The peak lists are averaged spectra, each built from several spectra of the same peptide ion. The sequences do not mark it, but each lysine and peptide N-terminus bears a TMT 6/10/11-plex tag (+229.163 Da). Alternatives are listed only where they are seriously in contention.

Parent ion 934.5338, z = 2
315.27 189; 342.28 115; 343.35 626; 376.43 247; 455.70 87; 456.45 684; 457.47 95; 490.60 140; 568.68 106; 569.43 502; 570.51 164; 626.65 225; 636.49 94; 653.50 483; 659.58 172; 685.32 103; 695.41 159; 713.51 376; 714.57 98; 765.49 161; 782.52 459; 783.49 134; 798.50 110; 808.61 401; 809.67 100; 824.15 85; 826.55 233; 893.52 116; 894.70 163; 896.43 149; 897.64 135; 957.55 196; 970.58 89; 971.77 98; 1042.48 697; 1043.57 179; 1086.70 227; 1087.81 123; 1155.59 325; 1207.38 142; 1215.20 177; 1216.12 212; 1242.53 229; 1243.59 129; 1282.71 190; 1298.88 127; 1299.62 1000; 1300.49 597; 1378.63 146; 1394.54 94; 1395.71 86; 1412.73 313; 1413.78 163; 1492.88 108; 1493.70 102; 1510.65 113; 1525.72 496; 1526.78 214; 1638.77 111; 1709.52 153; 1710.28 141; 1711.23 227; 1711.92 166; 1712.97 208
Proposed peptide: ILIGSIMEEYNK (confident, 99%)
Modifications: only the fixed ones
Monoisotopic mass: 1867.0531 Da
Bond coverage: 11 of 11
Order taken from the database: none
Peak annotations:
315.27 189 [a1+]; 342.28 115 [none]; 343.35 626 [b1+]; 376.43 247 [y1+]; 455.70 87 [none]; 456.45 684 [b2+]; 457.47 95 [b2+ iso1]; 490.60 140 [none]; 568.68 106 [none]; 569.43 502 [b3+]; 570.51 164 [b3+ iso1]; 626.65 225 [b4+]; 636.49 94 [none]; 653.50 483 [y3+]; 659.58 172 [none]; 685.32 103 [none]; 695.41 159 [b5-H2O+]; 713.51 376 [b5+]; 714.57 98 [b5+ iso1]; 765.49 161 [y4-NH3+]; 782.52 459 [y4+]; 783.49 134 [y4+ iso1]; 798.50 110 [none]; 808.61 401 [b6-H2O+]; 809.67 100 [b6-H2O+ iso1]; 824.15 85 [none]; 826.55 233 [b6+]; 893.52 116 [y5-H2O+]; 894.70 163 [none]; 896.43 149 [none]; 897.64 135 [none]; 957.55 196 [b7+]; 970.58 89 [none]; 971.77 98 [none]; 1042.48 697 [y6+]; 1043.57 179 [y6+ iso1]; 1086.70 227 [b8+]; 1087.81 123 [b8+ iso1]; 1155.59 325 [y7+]; 1207.38 142 [none]; 1215.20 177 [none]; 1216.12 212 [none]; 1242.53 229 [y8+]; 1243.59 129 [y8+ iso1]; 1282.71 190 [y9-NH3+]; 1298.88 127 [none]; 1299.62 1000 [y9+]; 1300.49 597 [y9+ iso1]; 1378.63 146 [b10+]; 1394.54 94 [none]; 1395.71 86 [none]; 1412.73 313 [y10+]; 1413.78 163 [y10+ iso1]; 1492.88 108 [b11+]; 1493.70 102 [b11+ iso1]; 1510.65 113 [none]; 1525.72 496 [y11+]; 1526.78 214 [y11+ iso1]; 1638.77 111 [none]; 1709.52 153 [none]; 1710.28 141 [none]; 1711.23 227 [none]; 1711.92 166 [none]; 1712.97 208 [none]

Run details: The biological source of the sample is Zea mays. The fragmentation method was CID. MS2 resolution: low (0.5 m/z tolerance).